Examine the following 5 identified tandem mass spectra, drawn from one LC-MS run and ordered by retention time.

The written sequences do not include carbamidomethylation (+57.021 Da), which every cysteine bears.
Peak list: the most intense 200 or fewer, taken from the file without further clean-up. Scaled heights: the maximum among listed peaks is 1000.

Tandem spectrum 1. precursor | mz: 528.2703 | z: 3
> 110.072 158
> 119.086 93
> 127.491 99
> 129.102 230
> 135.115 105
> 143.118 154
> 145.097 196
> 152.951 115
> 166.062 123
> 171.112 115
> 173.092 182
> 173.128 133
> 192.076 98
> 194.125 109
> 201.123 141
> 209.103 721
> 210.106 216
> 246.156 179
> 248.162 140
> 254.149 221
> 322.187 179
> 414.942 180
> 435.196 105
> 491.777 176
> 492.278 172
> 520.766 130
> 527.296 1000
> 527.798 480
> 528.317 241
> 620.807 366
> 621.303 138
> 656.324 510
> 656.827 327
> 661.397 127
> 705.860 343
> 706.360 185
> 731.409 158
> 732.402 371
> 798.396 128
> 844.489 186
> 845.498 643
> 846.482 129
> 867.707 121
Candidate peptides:
- ATVAAEDKEEYKTK, 90%
Precursor error: +0.3 ppm | Protein match: UvrABC system protein B (uvrB, A0ABM5M1J6)
Ions assigned:
- 129.102: y1-18
- 145.097: a2
- 173.092: b2
- 248.162: y2
- 254.149: b3-18
- 520.766: y8(2+)
- 620.807: y10(2+)
- 621.303: y10(2+) isotope
- 656.324: y11(2+)
- 656.827: y11(2+) isotope
- 705.860: y12(2+)
- 706.360: y12(2+) isotope

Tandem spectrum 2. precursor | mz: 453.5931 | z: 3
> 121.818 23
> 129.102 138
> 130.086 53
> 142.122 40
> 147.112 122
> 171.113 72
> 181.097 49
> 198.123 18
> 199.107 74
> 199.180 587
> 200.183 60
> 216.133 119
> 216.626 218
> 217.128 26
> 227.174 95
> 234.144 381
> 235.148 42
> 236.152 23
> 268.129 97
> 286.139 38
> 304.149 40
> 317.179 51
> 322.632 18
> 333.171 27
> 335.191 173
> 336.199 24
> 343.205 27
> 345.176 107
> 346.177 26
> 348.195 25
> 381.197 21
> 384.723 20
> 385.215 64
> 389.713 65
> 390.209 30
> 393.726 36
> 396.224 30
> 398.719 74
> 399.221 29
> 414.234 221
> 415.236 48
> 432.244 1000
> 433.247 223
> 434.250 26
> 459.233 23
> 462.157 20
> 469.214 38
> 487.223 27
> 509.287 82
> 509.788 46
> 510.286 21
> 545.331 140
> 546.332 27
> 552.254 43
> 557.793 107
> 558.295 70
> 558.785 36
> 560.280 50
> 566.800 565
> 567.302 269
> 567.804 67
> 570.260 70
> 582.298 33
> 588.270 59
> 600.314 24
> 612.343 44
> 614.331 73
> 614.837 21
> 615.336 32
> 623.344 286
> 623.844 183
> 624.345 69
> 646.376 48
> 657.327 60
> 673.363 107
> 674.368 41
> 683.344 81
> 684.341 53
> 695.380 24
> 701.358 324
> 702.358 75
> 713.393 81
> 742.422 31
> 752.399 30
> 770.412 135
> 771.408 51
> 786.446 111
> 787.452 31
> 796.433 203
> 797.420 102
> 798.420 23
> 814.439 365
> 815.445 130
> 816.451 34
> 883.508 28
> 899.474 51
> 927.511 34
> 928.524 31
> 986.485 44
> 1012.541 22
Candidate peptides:
- LIDRNTTIPTSK, 99%
Precursor error: +0.7 ppm | Protein match: Chaperone protein DnaK (dnaK, A0ABN3ZBE7)
Ions assigned:
- 129.102: y1-18
- 130.086: y1-17
- 147.112: y1
- 171.113: int(PT-28)
- 181.097: int(PT-18)
- 199.107: int(PT)
- 199.180: a2
- 200.183: a2 isotope
- 216.133: y2-18
- 216.626: y4(2+)
- 217.128: y4(2+) isotope
- 227.174: b2
- 234.144: y2
- 235.148: y2 isotope
- 268.129: int(PTS-18)
- 286.139: int(PTS)
- 317.179: y3-18
- 335.191: y3
- 348.195: b6-18(2+)
- 385.215: int(IDR)
- 398.719: b7-18(2+)
- 399.221: int(IPTS)
- 414.234: y4-18
- 415.236: y4-18 isotope
- 432.244: y4
- 433.247: y4 isotope
- 434.250: y4 2nd isotope
- 487.223: int(DRNT)
- 509.287: y9(2+)
- 509.788: y9(2+) isotope
- 510.286: y9(2+) 2nd isotope
- 545.331: y5
- 546.332: y5 isotope
- 557.793: y10-18(2+)
- 558.295: y10-18(2+) isotope
- 566.800: y10(2+)
- 567.302: y10(2+) isotope
- 567.804: y10(2+) 2nd isotope
- 612.343: b5
- 614.331: y11-18(2+)
- 614.837: y11-18(2+) isotope
- 615.336: y11-18(2+) 2nd isotope
- 623.344: y11(2+)
- 623.844: y11(2+) isotope
- 624.345: y11(2+) 2nd isotope
- 646.376: y6
- 695.380: b6-18
- 713.393: b6
- 786.446: a7
- 787.452: a7 isotope
- 796.433: b7-18
- 797.420: b7-17
- 798.420: b7-17 isotope
- 814.439: b7
- 815.445: b7 isotope
- 816.451: b7 2nd isotope

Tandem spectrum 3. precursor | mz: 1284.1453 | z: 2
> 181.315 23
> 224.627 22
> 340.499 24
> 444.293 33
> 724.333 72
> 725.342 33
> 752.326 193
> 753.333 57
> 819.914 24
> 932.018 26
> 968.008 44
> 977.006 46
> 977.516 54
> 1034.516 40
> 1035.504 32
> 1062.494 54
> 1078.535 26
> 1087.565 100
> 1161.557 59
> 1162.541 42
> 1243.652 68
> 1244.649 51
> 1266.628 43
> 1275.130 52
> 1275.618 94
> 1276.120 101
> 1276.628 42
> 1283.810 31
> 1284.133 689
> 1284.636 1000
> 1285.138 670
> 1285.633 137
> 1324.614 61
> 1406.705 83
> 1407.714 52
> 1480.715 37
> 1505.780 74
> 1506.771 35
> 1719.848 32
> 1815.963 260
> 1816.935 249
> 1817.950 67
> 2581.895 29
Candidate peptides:
- GLQNSDHPNVVYGVGTVQEEVGLR, 90%
Precursor error: -0.6 ppm | Protein match: YsdC (BATR1942_12190, A0ABN3ZCD1)
Ions assigned:
- 444.293: y4
- 724.333: a7
- 725.342: a7 isotope
- 752.326: b7
- 753.333: b7 isotope
- 968.008: y18-18(2+)
- 977.006: y18(2+)
- 977.516: y18(2+) isotope
- 1034.516: y19(2+)
- 1062.494: b10
- 1087.565: y10
- 1161.557: b11
- 1243.652: y12
- 1244.649: y12 isotope
- 1275.130: precursor-18(2+)
- 1275.618: precursor-17(2+)
- 1276.120: precursor-17(2+) isotope
- 1276.628: precursor-17(2+) 2nd isotope
- 1284.133: precursor(2+)
- 1284.636: precursor(2+) isotope
- 1285.138: precursor(2+) 2nd isotope
- 1285.633: precursor(2+) 3rd isotope
- 1324.614: b12
- 1406.705: y13
- 1407.714: y13 isotope
- 1480.715: b14
- 1505.780: y14
- 1506.771: y14 isotope
- 1719.848: b17-18
- 1815.963: y17

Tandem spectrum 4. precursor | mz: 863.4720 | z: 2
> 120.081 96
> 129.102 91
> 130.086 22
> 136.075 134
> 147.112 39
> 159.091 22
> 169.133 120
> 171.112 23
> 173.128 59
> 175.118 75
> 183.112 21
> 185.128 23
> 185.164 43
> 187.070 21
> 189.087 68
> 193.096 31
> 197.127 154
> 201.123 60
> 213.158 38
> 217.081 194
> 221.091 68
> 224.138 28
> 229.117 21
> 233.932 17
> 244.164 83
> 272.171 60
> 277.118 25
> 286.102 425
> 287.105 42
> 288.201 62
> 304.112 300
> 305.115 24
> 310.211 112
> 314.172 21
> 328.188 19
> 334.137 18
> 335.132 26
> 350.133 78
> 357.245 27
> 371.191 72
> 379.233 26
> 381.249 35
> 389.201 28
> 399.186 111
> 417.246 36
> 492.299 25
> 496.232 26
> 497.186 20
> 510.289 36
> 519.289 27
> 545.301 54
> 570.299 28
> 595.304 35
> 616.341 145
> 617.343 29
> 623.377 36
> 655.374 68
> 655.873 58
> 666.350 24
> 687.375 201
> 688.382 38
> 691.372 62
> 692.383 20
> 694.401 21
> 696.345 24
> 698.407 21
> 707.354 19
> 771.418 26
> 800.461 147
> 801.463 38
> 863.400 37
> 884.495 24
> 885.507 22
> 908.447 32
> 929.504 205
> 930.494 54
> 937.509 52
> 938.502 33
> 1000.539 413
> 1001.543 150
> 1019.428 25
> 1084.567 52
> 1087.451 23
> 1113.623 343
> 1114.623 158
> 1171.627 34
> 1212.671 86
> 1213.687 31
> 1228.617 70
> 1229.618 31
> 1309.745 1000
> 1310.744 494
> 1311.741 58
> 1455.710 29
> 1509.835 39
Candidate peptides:
- SESLPVLAELAAQEIR, 99%
Precursor error: -0.8 ppm | Protein match: Rok (BATR1942_04885, A0ABN3Z7Q7)
Ions assigned:
- 169.133: int(PV-28)
- 173.128: int(SL-28)
- 175.118: y1
- 183.112: int(SL-18)
- 185.128: int(LA)
- 185.164: int(VL-28)
- 189.087: a2
- 197.127: int(PV)
- 201.123: int(SL)
- 213.158: int(VL)
- 217.081: b2
- 286.102: b3-18
- 287.105: b3-18 isotope
- 288.201: y2
- 304.112: b3
- 305.115: b3 isotope
- 310.211: int(LPV)
- 314.172: int(LAE)
- 371.191: int(QEI)
- 381.249: int(PVLA)
- 399.186: b4-18
- 417.246: y3
- 496.232: b5-18
- 510.289: int(PVLAE)
- 545.301: y4
- 595.304: b6-18
- 616.341: y5
- 617.343: y5 isotope
- 623.377: int(PVLAEL)
- 655.374: y12(2+)
- 655.873: y12(2+) isotope
- 687.375: y6
- 688.382: y6 isotope
- 800.461: y7
- 801.463: y7 isotope
- 929.504: y8
- 1000.539: y9
- 1001.543: y9 isotope
- 1113.623: y10
- 1114.623: y10 isotope
- 1309.745: y12
- 1310.744: y12 isotope
- 1311.741: y12 2nd isotope
Further peaks fit a co-eluting peptide: YGEFGSFFVGNYLPK, charge 2, m/z 862.92; its peaks: y1 147.112, b2 221.091, y2 244.164, b3 350.133, y3 357.245, y6 691.372, y8 937.509

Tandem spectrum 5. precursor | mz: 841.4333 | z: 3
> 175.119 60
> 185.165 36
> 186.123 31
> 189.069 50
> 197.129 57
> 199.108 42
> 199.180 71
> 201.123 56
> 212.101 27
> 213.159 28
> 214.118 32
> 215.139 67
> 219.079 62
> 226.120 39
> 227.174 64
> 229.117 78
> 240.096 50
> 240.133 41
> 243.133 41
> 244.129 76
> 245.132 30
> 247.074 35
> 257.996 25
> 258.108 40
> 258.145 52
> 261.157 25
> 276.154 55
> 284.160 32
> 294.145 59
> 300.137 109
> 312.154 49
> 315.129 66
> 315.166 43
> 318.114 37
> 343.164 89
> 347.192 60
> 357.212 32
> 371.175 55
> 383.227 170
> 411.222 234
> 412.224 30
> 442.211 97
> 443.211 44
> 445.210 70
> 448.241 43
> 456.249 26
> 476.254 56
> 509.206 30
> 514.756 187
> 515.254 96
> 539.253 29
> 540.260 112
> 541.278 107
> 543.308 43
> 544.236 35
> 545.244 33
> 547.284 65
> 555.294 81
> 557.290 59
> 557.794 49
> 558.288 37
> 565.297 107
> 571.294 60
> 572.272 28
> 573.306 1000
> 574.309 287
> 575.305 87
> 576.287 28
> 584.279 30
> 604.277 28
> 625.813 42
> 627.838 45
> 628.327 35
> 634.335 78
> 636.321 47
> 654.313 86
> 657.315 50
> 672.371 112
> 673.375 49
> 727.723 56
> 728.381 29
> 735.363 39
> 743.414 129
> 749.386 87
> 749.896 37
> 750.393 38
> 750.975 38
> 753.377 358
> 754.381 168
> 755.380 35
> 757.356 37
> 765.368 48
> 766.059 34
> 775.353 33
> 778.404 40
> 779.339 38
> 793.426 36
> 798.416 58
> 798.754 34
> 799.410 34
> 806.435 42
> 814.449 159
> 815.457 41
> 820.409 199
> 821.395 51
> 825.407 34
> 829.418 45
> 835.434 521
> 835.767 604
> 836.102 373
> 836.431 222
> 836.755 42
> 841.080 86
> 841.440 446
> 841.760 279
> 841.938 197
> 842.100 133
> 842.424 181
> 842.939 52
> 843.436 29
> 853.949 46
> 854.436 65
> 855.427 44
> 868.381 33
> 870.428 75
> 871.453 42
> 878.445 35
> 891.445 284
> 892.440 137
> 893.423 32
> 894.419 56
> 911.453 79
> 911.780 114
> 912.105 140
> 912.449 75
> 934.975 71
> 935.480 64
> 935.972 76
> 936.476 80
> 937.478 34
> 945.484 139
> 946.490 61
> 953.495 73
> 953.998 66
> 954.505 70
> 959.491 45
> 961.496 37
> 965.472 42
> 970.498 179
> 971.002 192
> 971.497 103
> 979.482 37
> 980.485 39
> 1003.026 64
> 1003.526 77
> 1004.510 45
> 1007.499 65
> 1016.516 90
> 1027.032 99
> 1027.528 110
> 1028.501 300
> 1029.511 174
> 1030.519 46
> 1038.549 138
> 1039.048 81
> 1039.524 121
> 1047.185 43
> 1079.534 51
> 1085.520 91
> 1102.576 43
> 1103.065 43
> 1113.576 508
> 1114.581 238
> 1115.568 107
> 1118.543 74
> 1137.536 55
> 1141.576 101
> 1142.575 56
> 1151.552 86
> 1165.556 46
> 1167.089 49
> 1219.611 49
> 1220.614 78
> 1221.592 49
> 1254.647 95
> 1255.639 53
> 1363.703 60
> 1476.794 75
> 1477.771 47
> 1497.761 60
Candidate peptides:
- EPDKLAEEISGVLLHAADSVTAEK, 90%
Precursor error: -5.2 ppm | Protein match: Processing protease (BATR1942_06235, A0ABM5LWW2)
Ions assigned:
- 199.108: a2
- 226.120: int(SGV-18)
- 244.129: int(SGV)
- 245.132: int(SGV) isotope
- 258.108: int(AAD)
- 258.145: y2-18
- 276.154: y2
- 347.192: y3
- 357.212: int(DKL)
- 443.211: int(LAEE)
- 448.241: y4
- 514.756: y10(2+)
- 515.254: y10(2+) isotope
- 565.297: b5-18
- 571.294: y11(2+)
- 576.287: b11-18(2+)
- 625.813: b12-18(2+)
- 627.838: y12(2+)
- 634.335: y6
- 636.321: b6-18
- 727.723: y21(3+)
- 749.386: y15(2+)
- 765.368: b7-18
- 798.416: y23(3+)
- 798.754: y23(3+) isotope
- 820.409: y8
- 835.434: precursor-18(3+)
- 835.767: precursor-18(3+) isotope
- 836.102: precursor-18(3+) 2nd isotope
- 836.431: precursor-18(3+) 3rd isotope
- 891.445: y9
- 892.440: y9 isotope
- 894.419: b8-18
- 934.975: y18(2+)
- 935.480: y18(2+) isotope
- 961.496: y19-18(2+)
- 970.498: y19(2+)
- 971.002: y19(2+) isotope
- 971.497: y19(2+) 2nd isotope
- 979.482: b19-18(2+)
- 1007.499: b9-18
- 1027.032: y20(2+)
- 1027.528: y20(2+) isotope
- 1028.501: y10
- 1029.511: y10 isotope
- 1030.519: y10 2nd isotope
- 1079.534: b21-18(2+)
- 1115.568: b22-17(2+)
- 1141.576: y11
- 1142.575: y11 isotope
- 1151.552: b11-18
- 1254.647: y12
- 1363.703: b13-18
- 1476.794: b14-18
- 1477.771: b14-17
- 1497.761: y15

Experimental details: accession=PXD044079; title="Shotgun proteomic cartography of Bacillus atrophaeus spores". The biological material was derived from Bacillus atrophaeus ATCC 9372. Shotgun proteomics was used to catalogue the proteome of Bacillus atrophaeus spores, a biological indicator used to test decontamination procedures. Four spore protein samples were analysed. Sample conditions: strain: ATCC 9372; material: spores; extract: SDS-PAGE single band, trypsin digest. Digestion protease: trypsin. Instrument = Q Exactive HF.